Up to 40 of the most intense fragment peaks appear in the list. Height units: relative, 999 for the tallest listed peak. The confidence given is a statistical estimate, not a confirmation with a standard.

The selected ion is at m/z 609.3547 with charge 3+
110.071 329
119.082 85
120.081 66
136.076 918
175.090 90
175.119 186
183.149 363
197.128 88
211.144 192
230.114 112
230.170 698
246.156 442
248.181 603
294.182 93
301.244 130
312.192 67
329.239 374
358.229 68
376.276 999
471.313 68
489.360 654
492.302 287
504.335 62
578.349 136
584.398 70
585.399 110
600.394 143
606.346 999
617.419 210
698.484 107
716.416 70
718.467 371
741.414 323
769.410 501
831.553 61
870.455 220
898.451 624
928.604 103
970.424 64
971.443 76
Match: (tmt)-VYNYEPLTQLK(tmt) [high, 99%]
PTMs: a TMT 6/10/11-plex tag on the N-terminus and a TMT 6/10/11-plex tag on K11; Molecular formula: C80[13C]8H138N16[15N]2O23; Error: +1.7 ppm; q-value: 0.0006; Source protein: DNA helicase MCM8 (MCM8, Q9UJA3); Taxon: Homo sapiens; Precursor neutral mass: 1825.042 Da; Order not fixed by the main ion series: none
Labelled peaks:
y_1	376.276
y_2	489.360
y_3	617.419
y_4	718.467
y_5	831.553
y_6	928.604
b_1	329.239
b_2	492.302
b_3	606.346
b_4	769.410
b_5	898.451
y_3-NH3	600.394
a_1	301.244
a_3	578.349
a_4	741.414
a_5	870.455
internal-PL-CO	183.149
internal-PL	211.144
internal-TQ	230.114
internal-PLT-H2O	294.182
internal-PLT	312.192
imm(Y)	136.076
intact tag	230.170

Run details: Source species: Homo sapiens. Recorded for this sample: strain: HUDEP2; material: cells; mixed conditions: wild type and HBB knockout. Peptides were generated by digestion with trypsin. Peptides were fragmented with HCD and the spectra were recorded on LTQ Orbitrap.